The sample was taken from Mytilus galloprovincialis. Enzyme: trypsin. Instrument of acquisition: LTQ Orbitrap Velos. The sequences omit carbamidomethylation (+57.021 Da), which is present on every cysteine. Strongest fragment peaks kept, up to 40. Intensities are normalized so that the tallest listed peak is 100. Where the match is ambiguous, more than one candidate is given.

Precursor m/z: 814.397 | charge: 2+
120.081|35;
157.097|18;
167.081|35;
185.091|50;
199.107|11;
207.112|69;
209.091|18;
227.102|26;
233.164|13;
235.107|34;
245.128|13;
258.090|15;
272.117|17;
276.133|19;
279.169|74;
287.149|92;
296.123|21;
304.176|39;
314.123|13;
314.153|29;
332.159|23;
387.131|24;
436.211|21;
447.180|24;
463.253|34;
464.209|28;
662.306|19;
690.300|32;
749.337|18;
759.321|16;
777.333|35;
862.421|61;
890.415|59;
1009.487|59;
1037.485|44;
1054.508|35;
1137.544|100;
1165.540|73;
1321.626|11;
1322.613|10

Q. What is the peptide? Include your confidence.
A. FRCPESLFQPSFL
ID confidence: very high, 99%

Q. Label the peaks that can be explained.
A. y2 at 279.169, y4 at 463.253, b2 at 304.176, b3 at 464.209, b5 at 690.300, b6 at 777.333, b7 at 890.415, b8 at 1037.485, b9 at 1165.540, b2-NH3 at 287.149, b3-NH3 at 447.180, b6-H2O at 759.321, a3 at 436.211, a5 at 662.306, a6 at 749.337, a7 at 862.421, a8 at 1009.487, a9 at 1137.544, int(PS-CO) at 157.097, int(PS-H2O) at 167.081, int(PS) at 185.091, int(PE-CO) at 199.107, int(SF-CO) at 207.112, int(PE-H2O) at 209.091, int(PE) at 227.102, int(SF) at 235.107, int(CP) at 258.090, int(FQ) at 276.133, int(PSF) at 332.159, int(CPE) at 387.131, imm(F) at 120.081